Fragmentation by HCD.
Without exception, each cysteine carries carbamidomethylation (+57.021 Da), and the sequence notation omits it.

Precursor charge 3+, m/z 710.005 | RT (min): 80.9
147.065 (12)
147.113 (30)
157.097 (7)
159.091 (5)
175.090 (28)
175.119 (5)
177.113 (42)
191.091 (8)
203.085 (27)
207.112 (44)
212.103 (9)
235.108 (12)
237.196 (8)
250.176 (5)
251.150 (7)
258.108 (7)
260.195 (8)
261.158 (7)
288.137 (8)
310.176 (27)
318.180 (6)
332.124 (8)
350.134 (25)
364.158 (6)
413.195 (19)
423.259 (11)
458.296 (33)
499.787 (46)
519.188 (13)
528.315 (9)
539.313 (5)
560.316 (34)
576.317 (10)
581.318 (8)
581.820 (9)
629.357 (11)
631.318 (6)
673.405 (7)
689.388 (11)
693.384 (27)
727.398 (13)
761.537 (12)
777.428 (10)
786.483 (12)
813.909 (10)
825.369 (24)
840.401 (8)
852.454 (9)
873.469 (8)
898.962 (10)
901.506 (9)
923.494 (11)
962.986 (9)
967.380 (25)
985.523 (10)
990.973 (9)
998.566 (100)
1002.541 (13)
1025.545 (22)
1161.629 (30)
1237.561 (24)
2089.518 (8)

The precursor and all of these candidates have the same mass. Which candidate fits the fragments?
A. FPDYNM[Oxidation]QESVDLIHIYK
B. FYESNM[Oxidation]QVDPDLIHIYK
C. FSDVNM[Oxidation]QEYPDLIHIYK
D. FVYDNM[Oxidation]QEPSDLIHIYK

FSDVNM[Oxidation]QEYPDLIHIYK, labeled C.

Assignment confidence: 99%
Fragment ions:
y1+	147.113
y2+	310.176
y3+	423.259
y4+	560.316
y5+	673.405
y6+	786.483
y7+	901.506
y8+	998.566
y8++	499.787
y9+	1161.629
y9++	581.318
y13++	840.401
y16++	990.973
b2+	235.108
b3+	350.134
b8+	967.380
b3-H2O+	332.124
a2+	207.112
internal-IH	251.150
internal-QE	258.108
internal-NM[Oxidation]QE	519.188
internal-PDLIH	576.317
y9++ 13C	581.820